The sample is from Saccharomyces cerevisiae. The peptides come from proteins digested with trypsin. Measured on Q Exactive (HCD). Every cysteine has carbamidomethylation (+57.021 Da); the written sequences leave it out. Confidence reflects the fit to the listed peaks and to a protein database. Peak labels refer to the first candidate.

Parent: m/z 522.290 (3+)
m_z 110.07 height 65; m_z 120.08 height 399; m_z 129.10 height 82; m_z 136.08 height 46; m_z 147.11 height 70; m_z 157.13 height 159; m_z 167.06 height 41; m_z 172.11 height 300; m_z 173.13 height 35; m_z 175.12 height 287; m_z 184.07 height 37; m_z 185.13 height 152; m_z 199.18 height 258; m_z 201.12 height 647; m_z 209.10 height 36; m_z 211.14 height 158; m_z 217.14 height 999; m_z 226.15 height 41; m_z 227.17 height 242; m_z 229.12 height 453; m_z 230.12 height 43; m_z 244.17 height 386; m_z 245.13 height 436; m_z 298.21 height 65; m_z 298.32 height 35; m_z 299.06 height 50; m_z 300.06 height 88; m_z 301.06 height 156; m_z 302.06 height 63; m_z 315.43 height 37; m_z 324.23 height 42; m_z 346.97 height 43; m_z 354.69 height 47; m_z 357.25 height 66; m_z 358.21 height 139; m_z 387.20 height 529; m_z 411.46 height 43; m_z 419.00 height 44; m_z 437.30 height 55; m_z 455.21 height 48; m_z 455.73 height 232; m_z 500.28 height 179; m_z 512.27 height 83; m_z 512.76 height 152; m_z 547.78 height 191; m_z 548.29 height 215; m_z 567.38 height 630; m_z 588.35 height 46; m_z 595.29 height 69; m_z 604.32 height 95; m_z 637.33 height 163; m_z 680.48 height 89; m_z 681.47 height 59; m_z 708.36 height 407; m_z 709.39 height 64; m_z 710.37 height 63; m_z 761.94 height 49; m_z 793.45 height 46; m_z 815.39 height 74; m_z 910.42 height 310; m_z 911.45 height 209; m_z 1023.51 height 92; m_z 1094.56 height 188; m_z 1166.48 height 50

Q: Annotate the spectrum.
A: 175.12: y1, 387.20: y3, 500.28: y4, 637.33: y5, 708.36: y6, 354.69: y6++, 910.42: y8, 455.73: y8++, 1023.51: y9, 512.27: y9++, 1094.56: y10, 547.78: y10++, 604.32: y11++, 245.13: b2, 358.21: b3, 217.14: a2, 157.13: int(LA-CO), 173.13: int(LS-CO), 185.13: int(LA), 199.18: int(LL-CO), 201.12: int(LS), 209.10: int(AH), 211.14: int(IP), 227.17: int(LL), 298.21: int(LLA), 110.07: immonium H

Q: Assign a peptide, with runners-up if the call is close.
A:
#1 MLLLALSDAHIPDR [secure, 99%]